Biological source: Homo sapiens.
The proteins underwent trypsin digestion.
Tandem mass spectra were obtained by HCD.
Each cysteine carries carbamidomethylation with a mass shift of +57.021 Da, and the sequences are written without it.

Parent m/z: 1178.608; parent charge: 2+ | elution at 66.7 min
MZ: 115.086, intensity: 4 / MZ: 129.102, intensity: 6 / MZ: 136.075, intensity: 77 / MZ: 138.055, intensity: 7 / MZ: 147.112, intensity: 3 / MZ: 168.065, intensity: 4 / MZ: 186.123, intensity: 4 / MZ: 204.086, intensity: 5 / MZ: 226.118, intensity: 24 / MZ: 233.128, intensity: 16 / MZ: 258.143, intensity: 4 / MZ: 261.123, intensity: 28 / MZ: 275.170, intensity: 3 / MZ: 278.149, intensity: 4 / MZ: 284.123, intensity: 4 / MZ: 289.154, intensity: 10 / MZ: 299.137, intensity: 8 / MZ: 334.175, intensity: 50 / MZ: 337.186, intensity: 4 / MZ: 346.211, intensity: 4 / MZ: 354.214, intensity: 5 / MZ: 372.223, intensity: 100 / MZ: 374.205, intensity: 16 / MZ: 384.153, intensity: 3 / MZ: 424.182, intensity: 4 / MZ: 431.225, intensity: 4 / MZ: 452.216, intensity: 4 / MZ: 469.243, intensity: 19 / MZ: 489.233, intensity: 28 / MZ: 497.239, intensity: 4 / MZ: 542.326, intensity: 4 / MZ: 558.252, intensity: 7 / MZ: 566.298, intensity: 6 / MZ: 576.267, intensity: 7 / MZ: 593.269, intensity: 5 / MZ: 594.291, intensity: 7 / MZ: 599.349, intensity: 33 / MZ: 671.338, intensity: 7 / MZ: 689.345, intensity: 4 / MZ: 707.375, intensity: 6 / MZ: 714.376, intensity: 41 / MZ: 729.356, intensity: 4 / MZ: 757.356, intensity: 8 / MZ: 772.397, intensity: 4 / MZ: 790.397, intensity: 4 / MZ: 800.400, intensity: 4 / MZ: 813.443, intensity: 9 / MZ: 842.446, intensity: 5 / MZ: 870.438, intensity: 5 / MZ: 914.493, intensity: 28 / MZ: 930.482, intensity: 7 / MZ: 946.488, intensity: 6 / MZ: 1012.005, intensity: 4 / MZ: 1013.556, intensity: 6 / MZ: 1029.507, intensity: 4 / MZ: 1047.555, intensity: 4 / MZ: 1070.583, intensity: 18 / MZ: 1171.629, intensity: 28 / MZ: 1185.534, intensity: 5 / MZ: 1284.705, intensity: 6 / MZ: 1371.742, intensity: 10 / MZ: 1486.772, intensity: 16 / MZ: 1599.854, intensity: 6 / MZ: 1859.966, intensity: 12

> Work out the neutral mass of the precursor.
(m/z − 1.00728) × 2 = 2355.201 Da.

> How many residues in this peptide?
Peptide length = 22 residues.

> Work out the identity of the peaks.
147.112 y1 +K | 275.170 y2 +Q | 372.223 y3 +P | 542.326 y5 +GI | 599.349 y6 +G | 714.376 y7 +N(deam) | 813.443 y8 +V | 914.493 y9 +T | 1013.556 y10 +V | 1070.583 y11 +G | 1171.629 y12 +T | 1284.705 y13 +I | 1371.742 y14 +S | 1486.772 y15 +D | 1599.854 y16 +I | 1859.966 y18 +PY | 930.482 y18++ | 334.175 b3 +LGY | 497.239 b4 +Y | 594.291 b5 +P | 757.356 b6 +Y | 870.438 b7 +I | 129.102 y1-H2O | 258.143 y2-NH3 | 354.214 y3-H2O | 469.243 a4 | 566.298 a5 | 729.356 a6 | 842.446 a7 | 226.118 PQ internal | 233.128 YP-CO internal | 261.123 YP internal | 374.205 PYI internal | 384.153 GYY internal | 424.182 YYP internal | 489.233 PYID internal | 576.267 PYIDS internal | 689.345 PYIDSI internal | 136.075 Y immonium

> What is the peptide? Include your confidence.
LGYYPYIDSITGVTVN(deam)GGIPQK
Conf.: very high

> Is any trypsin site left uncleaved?
The peptide contains none.

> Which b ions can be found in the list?
b3, b4, b5, b6 and b7.